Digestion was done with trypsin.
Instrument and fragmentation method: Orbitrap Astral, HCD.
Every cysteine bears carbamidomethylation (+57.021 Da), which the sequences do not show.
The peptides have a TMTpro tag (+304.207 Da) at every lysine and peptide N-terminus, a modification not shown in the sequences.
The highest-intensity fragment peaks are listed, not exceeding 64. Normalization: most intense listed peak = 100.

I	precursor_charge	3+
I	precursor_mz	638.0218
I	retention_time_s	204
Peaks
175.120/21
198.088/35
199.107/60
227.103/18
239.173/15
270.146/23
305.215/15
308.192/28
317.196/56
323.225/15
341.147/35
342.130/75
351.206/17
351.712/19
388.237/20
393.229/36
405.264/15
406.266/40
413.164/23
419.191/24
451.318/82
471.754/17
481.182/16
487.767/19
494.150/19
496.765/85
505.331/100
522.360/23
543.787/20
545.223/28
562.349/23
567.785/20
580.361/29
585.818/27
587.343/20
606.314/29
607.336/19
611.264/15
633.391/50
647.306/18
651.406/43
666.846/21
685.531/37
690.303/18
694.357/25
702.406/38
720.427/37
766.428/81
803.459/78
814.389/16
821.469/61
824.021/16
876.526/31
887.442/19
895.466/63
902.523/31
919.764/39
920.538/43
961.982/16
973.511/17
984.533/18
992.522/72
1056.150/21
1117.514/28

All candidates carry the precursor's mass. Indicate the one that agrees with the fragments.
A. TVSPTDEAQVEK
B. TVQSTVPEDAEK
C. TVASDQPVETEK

B, TVQSTVPEDAEK. Count the b and y ions that match: 4 for A, 13 for B and 4 for C.

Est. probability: 0.99
Peak labels:
| m/z | ion |
|---|---|
| 505.33 | b2 |
| 496.77 | y6++ |
| 451.32 | y1 |
| 766.43 | y4 |
| 803.46 | b5-H2O |
| 342.13 | internal-PED |
| 992.52 | y6 |
| 895.47 | y5 |
| 821.47 | b5 |
| 199.11 | internal-PE-CO |
| 317.20 | y3-H2O++ |
| 633.39 | b3 |
| 651.41 | y3 |
| 920.54 | b6 |
| 406.27 | b1 |
| 702.41 | b4-H2O |
| 720.43 | b4 |
| 902.52 | b6-H2O |
| 580.36 | y2 |
| 413.16 | internal-PEDA |
| 562.35 | y2-H2O |
| 227.10 | internal-PE |
| 305.22 | intact tag |